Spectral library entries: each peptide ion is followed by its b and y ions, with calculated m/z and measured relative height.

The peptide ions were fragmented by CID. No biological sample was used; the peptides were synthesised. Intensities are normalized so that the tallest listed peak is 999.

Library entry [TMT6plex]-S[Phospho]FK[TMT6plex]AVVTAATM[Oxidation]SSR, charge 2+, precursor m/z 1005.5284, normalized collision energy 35
349.183 30 y3
370.174 10 y7(2+)
397.169 80 b1
420.698 10 y8(2+)
496.218 40 y4
544.237 30 b2
597.266 90 y5
636.362 90 b7(2+)
668.303 110 y6
671.880 20 b8(2+)
707.399 30 b9(2+)
733.914 70 y12(2+)
739.340 130 y7
757.923 40 b10(2+)
807.448 999 y13(2+)
831.441 30 b11(2+)
840.388 270 y8
874.957 200 b12(2+)
901.495 170 b3
918.473 100 b13(2+)
939.456 450 y9
972.532 100 b4
1038.525 190 y10
1071.600 130 b5
1109.562 270 y11
1170.669 210 b6
1271.717 30 b7
1342.754 40 b8
1413.791 40 b9
1466.820 70 y12
1613.888 140 y13
1835.938 30 b13

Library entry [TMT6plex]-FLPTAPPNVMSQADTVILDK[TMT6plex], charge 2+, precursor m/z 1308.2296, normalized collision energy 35
376.276 90 y1
377.239 140 b1
490.323 410 b2
491.303 140 y2
587.375 20 b3
604.387 110 y3
688.423 240 b4
717.471 180 y4
759.460 669 b5
816.539 50 y5
856.513 10 b6
917.587 320 y6
929.003 559 y15(2+)
964.522 40 y16(2+)
1032.614 80 y7
1063.572 180 y18(2+)
1067.609 60 b8
1103.651 120 y8
1120.114 70 y19(2+)
1166.677 90 b9
1231.710 60 y9
1318.742 90 y10
1384.750 30 b11
1449.782 150 y11
1512.808 40 b12
1548.850 30 y12
1583.845 20 b13
1662.893 70 y13
1698.872 170 b14
1759.946 90 y14
1799.920 20 b15
1856.999 999 y15
1898.988 40 b16
1928.036 90 y16

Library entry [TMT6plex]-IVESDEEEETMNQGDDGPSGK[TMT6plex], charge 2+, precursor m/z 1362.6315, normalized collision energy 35
433.297 40 y2
442.323 40 b2
520.329 30 y3
571.365 100 b3
617.382 70 y4
658.397 30 b4
674.403 999 y5
773.424 380 b5
789.430 280 y6
902.467 140 b6
904.457 50 y7
961.479 150 y8
1031.509 180 b7
1033.937 20 y17(2+)
1089.537 40 y9
1160.552 200 b8
1203.580 170 y10
1289.595 250 b9
1334.621 90 y11
1390.642 110 b10
1435.668 150 y12
1521.683 70 b11
1564.711 80 y13
1635.726 100 b12
1693.754 60 y14
1763.784 110 b13
1820.806 30 b14
1822.796 50 y15
1935.833 210 b15
1951.839 110 y16

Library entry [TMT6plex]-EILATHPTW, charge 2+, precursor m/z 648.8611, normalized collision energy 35
205.097 30 y1
306.145 100 y2
359.213 40 b1
403.198 719 y3
413.216 10 y7(2+)
447.766 300 b6(2+)
469.758 10 y8(2+)
472.297 70 b2
496.292 60 b7(2+)
540.257 60 y4
546.816 819 b8(2+)
585.381 210 b3
641.304 130 y5
656.418 100 b4
712.341 10 y6
757.466 380 b5
825.425 20 y7
894.525 999 b6
938.509 20 y8

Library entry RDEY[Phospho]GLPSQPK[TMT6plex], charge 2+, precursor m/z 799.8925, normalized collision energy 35
272.135 130 b2
376.276 240 y1
393.240 20 y5(2+)
401.178 80 b3
456.187 10 b7(2+)
473.328 999 y2
599.807 70 y8(2+)
601.387 90 y3
612.258 60 b10(2+)
644.208 60 b4
664.328 30 y9(2+)
688.419 70 y4
701.229 130 b5
721.842 100 y10(2+)
785.472 809 y5
814.313 579 b6
898.556 50 y6
911.366 40 b7
955.577 80 y7
998.398 50 b8
1126.456 370 b9
1198.607 70 y8
1223.509 50 b10
1327.650 50 y9
1442.677 140 y10

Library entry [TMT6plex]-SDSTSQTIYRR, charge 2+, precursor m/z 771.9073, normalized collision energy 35
317.202 50 b1
331.220 30 y2
432.229 709 b2
462.257 10 y7(2+)
494.283 30 y3
512.780 10 y8(2+)
519.261 40 b3
556.296 859 y9(2+)
607.367 40 y4
613.810 100 y10(2+)
620.309 40 b4
684.852 460 b10(2+)
707.341 150 b5
708.415 140 y5
835.399 60 b6
836.474 40 y6
923.506 30 y7
936.447 70 b7
1024.553 80 y8
1049.531 110 b8
1111.585 460 y9
1212.595 110 b9
1226.612 20 y10
1368.696 999 b10

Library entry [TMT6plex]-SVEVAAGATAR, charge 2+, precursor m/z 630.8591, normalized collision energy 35
246.156 50 y2
317.202 420 b1
347.204 40 y3
358.706 30 y8(2+)
416.271 260 b2
418.241 50 y4
423.227 30 y9(2+)
475.262 240 y5
545.313 959 b3
546.299 529 y6
644.382 400 b4
715.419 609 b5
716.405 999 y8
786.456 519 b6
843.477 280 b7
845.448 629 y9
914.514 360 b8
944.516 440 y10
1015.562 190 b9
1086.599 110 b10

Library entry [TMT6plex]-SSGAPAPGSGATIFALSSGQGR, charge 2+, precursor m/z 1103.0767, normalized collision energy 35
317.202 30 b1
404.234 100 b2
417.220 30 y4
461.256 240 b3
504.252 330 y5
532.293 599 b4
591.284 180 y6
629.346 110 b5
700.383 539 b6
704.369 140 y7
704.863 40 y15(2+)
753.389 170 y16(2+)
775.406 180 y8
797.435 10 b7
837.434 40 y18(2+)
854.457 50 b8
872.952 40 y19(2+)
901.463 10 y20(2+)
922.474 330 y9
941.489 80 b9
944.979 20 y21(2+)
998.510 50 b10
1035.558 110 y10
1069.548 90 b11
1136.606 120 y11
1170.595 120 b12
1207.643 60 y12
1264.664 150 y13
1283.679 130 b13
1351.696 100 y14
1408.718 80 y15
1430.748 110 b14
1501.785 120 b15
1505.771 999 y16
1576.808 90 y17
1614.869 130 b16
1673.861 899 y18
1701.901 60 b17
1744.898 70 y19
1788.933 20 b18
1801.919 90 y20
1845.954 20 b19
1888.951 60 y21
1974.013 20 b20

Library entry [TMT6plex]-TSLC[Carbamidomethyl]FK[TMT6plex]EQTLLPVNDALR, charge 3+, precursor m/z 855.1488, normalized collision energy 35
331.218 30 b1
359.240 200 y3
418.250 40 b2
474.267 30 y4
531.334 50 b3
556.327 20 y10(2+)
588.310 30 y5
598.349 130 b6(2+)
620.356 10 y11(2+)
662.870 210 b7(2+)
684.878 10 y12(2+)
687.378 30 y6
691.365 60 b4
726.900 320 b8(2+)
777.424 430 b9(2+)
784.431 589 y7
833.966 999 b10(2+)
838.433 80 b5
863.507 20 y13(2+)
890.508 799 b11(2+)
897.515 200 y8
937.041 80 y14(2+)
939.034 30 b12(2+)
988.568 70 b13(2+)
1010.599 110 y9
1017.056 120 y15(2+)
1045.590 30 b14(2+)
1073.598 50 y16(2+)
1103.103 280 b15(2+)
1111.647 120 y10
1117.114 200 y17(2+)
1138.622 70 b16(2+)
1195.164 90 b17(2+)
1195.691 220 b6
1239.706 90 y11
1324.734 10 b7
1368.748 50 y12
1553.840 40 b9
1780.008 30 b11

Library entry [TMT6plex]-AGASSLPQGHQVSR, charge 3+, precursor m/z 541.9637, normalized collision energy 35
175.119 30 y1
262.151 40 y2
301.207 20 b1
313.672 30 y5(2+)
342.183 90 y6(2+)
358.229 30 b2
361.219 60 y3
406.212 40 y7(2+)
429.266 40 b3
454.738 999 y8(2+)
489.278 150 y4
511.281 170 y9(2+)
516.298 70 b4
554.797 10 y10(2+)
568.307 50 b10(2+)
598.313 20 y11(2+)
603.330 390 b5
626.337 130 y5
632.336 130 b11(2+)
633.831 30 y12(2+)
662.342 10 y13(2+)
681.870 90 b12(2+)
683.358 300 y6
716.414 749 b6
725.386 80 b13(2+)
811.417 100 y7
813.467 10 b7
908.470 390 y8
941.525 40 b8
998.547 30 b9

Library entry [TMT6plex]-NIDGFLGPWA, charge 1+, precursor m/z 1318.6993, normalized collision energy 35
430.208 29 y4
457.297 103 b2
572.324 999 b3
629.346 206 b4
747.382 15 y7
776.414 764 b5
862.409 206 y8
889.498 749 b6
946.520 691 b7
975.493 29 y9
1043.572 44 b8
1229.652 88 b9

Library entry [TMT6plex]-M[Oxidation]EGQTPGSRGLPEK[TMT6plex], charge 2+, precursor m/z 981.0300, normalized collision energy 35
376.276 295 y1
377.206 23 b1
506.248 91 b2
585.346 45 y9(2+)
602.371 568 y3
680.348 45 b11(2+)
691.328 114 b4
699.899 45 y11(2+)
715.455 45 y4
728.409 999 y12(2+)
772.477 204 y5
792.376 227 b5
793.396 386 b13(2+)
928.578 182 y6
946.450 23 b7
1015.610 45 y7
1072.631 45 y8
1169.684 568 y9
1189.583 68 b9
1246.605 45 b10
1270.732 159 y10
1359.689 318 b11
1455.812 340 y12
1456.742 136 b12
1584.854 91 y13
1585.784 227 b13

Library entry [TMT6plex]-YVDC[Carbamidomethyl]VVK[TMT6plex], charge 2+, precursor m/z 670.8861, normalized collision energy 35
376.276 290 y1
393.234 260 b1
474.773 10 y6(2+)
475.344 200 y2
492.302 170 b2
574.413 80 y3
607.329 999 b3
734.443 849 y4
767.360 120 b4
849.470 300 y5
866.428 190 b5
948.539 270 y6
965.496 210 b6